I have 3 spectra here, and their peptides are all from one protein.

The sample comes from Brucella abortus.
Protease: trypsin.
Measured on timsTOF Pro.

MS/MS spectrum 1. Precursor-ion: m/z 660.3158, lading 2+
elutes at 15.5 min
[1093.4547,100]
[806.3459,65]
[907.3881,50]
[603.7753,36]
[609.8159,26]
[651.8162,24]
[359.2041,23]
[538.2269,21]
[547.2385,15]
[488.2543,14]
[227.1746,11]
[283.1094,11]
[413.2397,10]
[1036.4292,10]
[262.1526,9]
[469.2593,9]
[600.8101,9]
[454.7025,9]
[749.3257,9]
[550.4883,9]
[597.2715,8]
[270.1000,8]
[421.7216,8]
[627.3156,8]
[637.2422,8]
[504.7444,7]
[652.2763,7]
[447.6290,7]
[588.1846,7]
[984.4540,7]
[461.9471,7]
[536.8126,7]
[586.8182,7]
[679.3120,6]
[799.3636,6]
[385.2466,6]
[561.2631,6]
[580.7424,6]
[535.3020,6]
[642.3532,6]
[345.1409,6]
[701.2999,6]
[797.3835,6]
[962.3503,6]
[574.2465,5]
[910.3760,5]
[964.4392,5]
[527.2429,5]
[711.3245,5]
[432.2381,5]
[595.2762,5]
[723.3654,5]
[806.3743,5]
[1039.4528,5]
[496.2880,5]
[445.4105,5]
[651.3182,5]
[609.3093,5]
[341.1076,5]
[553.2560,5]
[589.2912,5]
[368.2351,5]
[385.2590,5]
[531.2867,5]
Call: IIGETGC[Carbamidomethyl]TEPSR (prob. 0.99)
Identified fragments: 227.1746 b2, 262.1526 y2, 345.1409 int(GETG), 359.2041 y3, 385.2466 a4, 413.2397 b4, 488.2543 y4, 538.2269 y10-18(2+), 547.2385 y10(2+), 589.2912 y5, 603.7753 y11(2+), 651.3182 precursor-18(2+), 651.8162 precursor-17(2+), 749.3257 y6, 806.3459 y7, 907.3881 y8, 1036.4292 y9, 1093.4547 y10

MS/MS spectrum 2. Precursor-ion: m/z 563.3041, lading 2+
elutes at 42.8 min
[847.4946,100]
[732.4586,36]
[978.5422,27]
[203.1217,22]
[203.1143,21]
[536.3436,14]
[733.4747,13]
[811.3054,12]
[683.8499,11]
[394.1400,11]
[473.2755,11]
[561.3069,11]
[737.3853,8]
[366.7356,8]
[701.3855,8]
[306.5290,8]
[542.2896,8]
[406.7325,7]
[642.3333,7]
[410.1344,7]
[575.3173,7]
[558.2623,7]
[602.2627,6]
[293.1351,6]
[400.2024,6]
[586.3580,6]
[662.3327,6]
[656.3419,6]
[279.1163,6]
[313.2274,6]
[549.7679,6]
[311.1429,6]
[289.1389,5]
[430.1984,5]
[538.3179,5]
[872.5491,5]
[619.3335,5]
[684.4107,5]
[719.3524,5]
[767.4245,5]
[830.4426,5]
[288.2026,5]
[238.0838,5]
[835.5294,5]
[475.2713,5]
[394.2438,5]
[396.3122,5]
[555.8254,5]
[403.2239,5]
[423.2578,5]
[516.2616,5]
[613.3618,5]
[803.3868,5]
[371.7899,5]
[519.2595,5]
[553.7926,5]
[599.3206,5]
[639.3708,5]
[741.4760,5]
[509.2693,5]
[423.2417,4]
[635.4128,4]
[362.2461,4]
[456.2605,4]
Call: FMDPVLYLK (prob. 0.99)
Identified fragments: 279.1163 b2, 366.7356 y6(2+), 394.1400 b3, 423.2578 y3, 473.2755 int(PVLY), 536.3436 y4, 586.3580 int(PVLYL), 635.4128 y5, 732.4586 y6, 847.4946 y7, 978.5422 y8

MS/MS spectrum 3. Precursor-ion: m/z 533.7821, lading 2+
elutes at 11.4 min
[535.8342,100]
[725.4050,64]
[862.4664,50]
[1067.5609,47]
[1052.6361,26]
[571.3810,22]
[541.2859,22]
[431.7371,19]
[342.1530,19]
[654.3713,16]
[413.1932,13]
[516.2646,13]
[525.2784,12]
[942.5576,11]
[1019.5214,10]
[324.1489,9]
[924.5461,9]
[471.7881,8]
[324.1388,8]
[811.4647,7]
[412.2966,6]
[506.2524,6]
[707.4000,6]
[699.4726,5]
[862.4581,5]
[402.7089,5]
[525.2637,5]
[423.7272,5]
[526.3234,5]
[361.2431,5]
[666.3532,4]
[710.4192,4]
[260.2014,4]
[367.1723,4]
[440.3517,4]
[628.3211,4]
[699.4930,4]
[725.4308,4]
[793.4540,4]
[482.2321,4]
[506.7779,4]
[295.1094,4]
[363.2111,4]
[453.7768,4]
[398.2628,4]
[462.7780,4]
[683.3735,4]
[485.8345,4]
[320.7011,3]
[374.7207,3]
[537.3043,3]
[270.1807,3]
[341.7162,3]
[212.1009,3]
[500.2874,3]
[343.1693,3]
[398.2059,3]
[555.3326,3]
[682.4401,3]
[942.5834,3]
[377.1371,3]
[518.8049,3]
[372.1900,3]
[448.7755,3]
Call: GFHAIQTHR (prob. 0.99)
Identified fragments: 324.1489 b3-18, 342.1530 b3, 363.2111 y6(2+), 367.1723 int(QTH), 413.1932 b4, 431.7371 y7(2+), 525.2637 precursor-17(2+), 541.2859 y4, 654.3713 y5, 707.4000 y6-18, 725.4050 y6, 862.4664 y7

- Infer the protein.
  Serine acetyltransferase (cysE, Q57CN1).

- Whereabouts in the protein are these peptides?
  FMDPVLYLK (110-118), GFHAIQTHR (119-127), IIGETGCTEPSR (255-266).

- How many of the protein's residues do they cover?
  Covered residues: 30/276 (11%).